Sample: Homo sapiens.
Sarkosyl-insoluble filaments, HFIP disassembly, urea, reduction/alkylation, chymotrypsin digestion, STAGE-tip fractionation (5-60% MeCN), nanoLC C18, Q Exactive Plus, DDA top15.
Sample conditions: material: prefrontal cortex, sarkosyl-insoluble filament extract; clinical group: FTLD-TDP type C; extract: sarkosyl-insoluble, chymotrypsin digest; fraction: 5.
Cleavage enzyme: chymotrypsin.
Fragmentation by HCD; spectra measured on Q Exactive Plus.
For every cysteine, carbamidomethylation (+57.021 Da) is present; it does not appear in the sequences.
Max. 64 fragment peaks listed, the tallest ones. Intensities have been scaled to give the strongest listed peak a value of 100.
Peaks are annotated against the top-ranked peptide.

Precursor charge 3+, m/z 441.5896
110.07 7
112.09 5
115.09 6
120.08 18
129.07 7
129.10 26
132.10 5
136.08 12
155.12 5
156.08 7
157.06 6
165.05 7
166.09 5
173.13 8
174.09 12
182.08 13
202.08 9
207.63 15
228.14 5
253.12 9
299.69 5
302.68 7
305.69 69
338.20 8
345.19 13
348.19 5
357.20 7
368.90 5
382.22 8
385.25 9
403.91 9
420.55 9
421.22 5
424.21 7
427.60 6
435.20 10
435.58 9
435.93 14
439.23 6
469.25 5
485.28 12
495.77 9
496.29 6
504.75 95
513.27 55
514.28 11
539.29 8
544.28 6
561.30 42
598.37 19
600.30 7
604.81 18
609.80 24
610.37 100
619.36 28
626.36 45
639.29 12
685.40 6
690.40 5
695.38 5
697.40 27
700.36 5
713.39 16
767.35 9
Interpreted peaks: 132.10: y1 +L; 385.25: y3 +RP; 610.37: y5 +PQ; 305.69: y5++; 697.40: y6 +S; 345.19: b3 +SRT; 513.27: b5 +PA; 626.36: b6 +L; 713.39: b7 +S; 357.20: b7++; 496.29: y4-NH3; 695.38: b7-H2O; 348.19: b7-H2O++; 539.29: b10-NH3++; 485.28: a5; 598.37: a6; 685.40: a7; 435.58: parent-H2O+++; 382.22: internal PQR; 469.25: internal SPQR; 112.09: R-NH3 immonium
Candidate: SRTPALSPQRPL
Probability correct: 99%
PTMs: none
Elemental formula: C57H99N19O17
Calculated monoisotopic mass: 1321.7466 Da
Intensity explained: 45%
Cleavages seen: 6 of 11
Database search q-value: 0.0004
Protein's organism: Homo sapiens
Order not fixed by the main ion series: S1-T3, P4-A5, P8-Q9, R10-P11